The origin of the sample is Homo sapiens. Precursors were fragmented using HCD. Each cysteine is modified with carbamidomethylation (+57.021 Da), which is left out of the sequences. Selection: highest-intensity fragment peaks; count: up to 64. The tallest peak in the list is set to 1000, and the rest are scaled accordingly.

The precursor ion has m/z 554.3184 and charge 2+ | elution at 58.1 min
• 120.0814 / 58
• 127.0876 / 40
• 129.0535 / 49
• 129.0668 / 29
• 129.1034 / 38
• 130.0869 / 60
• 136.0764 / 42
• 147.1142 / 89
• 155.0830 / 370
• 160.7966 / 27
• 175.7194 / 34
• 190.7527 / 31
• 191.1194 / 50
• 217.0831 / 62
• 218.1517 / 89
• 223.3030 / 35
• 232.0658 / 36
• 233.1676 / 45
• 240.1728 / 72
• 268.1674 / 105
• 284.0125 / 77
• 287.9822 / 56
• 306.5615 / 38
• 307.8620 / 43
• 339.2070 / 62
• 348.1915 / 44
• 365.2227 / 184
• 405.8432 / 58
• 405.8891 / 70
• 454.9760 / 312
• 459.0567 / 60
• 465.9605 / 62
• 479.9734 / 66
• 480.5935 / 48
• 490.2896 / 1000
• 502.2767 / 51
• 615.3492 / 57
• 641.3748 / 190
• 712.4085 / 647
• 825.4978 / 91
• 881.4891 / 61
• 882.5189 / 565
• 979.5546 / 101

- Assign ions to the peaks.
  {"147.1142": "y(1)", "218.1517": "y(2)", "365.2227": "y(3)", "641.3748": "y(5)", "712.4085": "y(6)", "825.4978": "y(7)", "882.5189": "y(8)", "490.2896": "y(9)(2+)", "129.0668": "b(2)", "129.1034": "y(1)-18", "130.0869": "y(1)-17", "348.1915": "y(3)-17", "127.0876": "int. PG-28", "155.0830": "int. PG", "268.1674": "int. PGI", "339.2070": "int. APGI", "120.0814": "imm F", "136.0764": "imm Y"}

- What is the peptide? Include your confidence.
  * GAPGIAYLFAK, probability 99%

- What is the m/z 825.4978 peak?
  The signal at m/z 825.4978 is annotated y(7): the last 7 residues (IAYLFAK), charge 1+.

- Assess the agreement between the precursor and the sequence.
  From the calculated m/z, 554.3135, an error of +8.9 ppm follows.

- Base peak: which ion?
  That's y(9)(2+) at m/z 490.2896, in other words the last 9 residues (PGIAYLFAK), charge 2+.

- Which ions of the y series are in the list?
  y1, y2, y3, y5, y6, y7, y8 and y9.